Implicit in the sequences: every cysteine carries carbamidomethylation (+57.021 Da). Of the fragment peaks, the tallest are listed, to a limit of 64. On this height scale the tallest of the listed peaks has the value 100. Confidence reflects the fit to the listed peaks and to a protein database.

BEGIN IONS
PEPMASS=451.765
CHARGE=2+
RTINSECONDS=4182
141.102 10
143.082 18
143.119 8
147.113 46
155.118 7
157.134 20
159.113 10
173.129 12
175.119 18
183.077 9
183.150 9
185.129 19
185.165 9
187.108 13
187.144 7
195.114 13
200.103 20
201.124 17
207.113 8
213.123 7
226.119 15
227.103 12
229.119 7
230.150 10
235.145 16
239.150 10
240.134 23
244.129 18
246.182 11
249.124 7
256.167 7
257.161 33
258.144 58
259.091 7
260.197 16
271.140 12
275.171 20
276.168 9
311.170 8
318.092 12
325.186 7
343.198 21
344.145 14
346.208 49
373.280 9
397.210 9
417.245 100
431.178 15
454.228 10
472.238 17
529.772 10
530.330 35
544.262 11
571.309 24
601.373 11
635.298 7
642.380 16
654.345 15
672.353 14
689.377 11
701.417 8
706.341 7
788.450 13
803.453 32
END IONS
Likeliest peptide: VSDDIIIK, probability 0.90
Mods: none
Elemental formula: C40H71N9O14
Calculated monoisotopic mass: 901.5120 Da
Bond coverage: 5 of 7
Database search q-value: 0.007
Observed mass: 901.515 Da
Assignments:
147.11: y1
159.11: a2
187.11: b2
260.20: y2
373.28: y3
803.45: y7

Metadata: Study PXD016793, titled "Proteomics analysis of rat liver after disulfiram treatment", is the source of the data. The sample material stems from Rattus norvegicus. Sample conditions: strain: Sprague-Dawley; material: liver; treatment: none (standard diet alone); dose: 0 mg/kg body weight; medium: standard diet; time: 12 weeks. Proteolytic enzyme: trypsin. Instrument and fragmentation method: Q Exactive, HCD.